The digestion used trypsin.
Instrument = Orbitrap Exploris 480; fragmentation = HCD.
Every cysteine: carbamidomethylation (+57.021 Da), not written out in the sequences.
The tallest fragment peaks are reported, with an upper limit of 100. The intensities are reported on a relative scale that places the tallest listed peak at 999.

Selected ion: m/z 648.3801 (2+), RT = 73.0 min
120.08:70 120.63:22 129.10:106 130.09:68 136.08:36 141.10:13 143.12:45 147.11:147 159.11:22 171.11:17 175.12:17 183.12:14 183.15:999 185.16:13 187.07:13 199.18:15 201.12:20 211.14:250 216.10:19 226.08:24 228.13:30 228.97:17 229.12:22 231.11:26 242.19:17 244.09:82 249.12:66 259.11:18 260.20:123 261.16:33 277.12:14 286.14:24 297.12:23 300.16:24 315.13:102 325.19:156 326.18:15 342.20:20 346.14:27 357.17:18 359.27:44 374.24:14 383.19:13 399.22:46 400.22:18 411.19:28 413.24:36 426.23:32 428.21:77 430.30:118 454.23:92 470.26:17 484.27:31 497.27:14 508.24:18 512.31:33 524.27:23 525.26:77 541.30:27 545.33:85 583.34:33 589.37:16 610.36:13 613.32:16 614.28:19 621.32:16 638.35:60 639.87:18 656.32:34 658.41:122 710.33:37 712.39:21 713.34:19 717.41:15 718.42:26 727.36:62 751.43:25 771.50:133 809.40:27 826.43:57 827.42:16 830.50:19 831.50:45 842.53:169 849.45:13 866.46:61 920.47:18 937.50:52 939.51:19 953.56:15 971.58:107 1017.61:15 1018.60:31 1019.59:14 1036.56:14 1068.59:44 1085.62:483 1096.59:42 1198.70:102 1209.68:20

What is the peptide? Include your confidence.
- PINEALLDAVIK, 99%

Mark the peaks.
147.11 [y1], 260.20 [y2], 359.27 [y3], 430.30 [y4], 545.33 [y5], 658.41 [y6], 771.50 [y7], 842.53 [y8], 971.58 [y9], 1085.62 [y10], 1198.70 [y11], 211.14 [b2], 325.19 [b3], 454.23 [b4], 525.26 [b5], 638.35 [b6], 751.43 [b7], 866.46 [b8], 937.50 [b9], 1036.56 [b10], 129.10 [y1-H2O], 130.09 [y1-NH3], 242.19 [y2-H2O], 953.56 [y9-H2O], 1068.59 [y10-NH3], 508.24 [b5-NH3], 621.32 [b6-NH3], 920.47 [b9-NH3], 183.15 [a2], 426.23 [a4], 497.27 [a5], 610.36 [a6], 639.87 [precursor-NH3^2], 143.12 [int. AV-CO], 171.11 [int. AV], 187.07 [int. DA], 201.12 [int. LD-CO], 216.10 [int. NE-CO], 226.08 [int. NE-H2O], 228.13 [int. IN], 229.12 [int. LD], 244.09 [int. NE], 286.14 [int. DAV], 297.12 [int. NEA-H2O], 300.16 [int. LDA], 315.13 [int. NEA], 342.20 [int. LLD], 357.17 [int. INE], 399.22 [int. LDAV], 413.24 [int. ALLD], 428.21 [int. INEA]

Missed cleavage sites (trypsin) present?
Count: 0.

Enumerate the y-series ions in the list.
y1, y2, y3, y4, y5, y6, y7, y8, y9, y10 and y11.

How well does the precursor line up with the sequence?
m/z calculated: 648.3821. Resulting error: -3.1 ppm.

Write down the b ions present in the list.
b2, b3, b4, b5, b6, b7, b8, b9 and b10.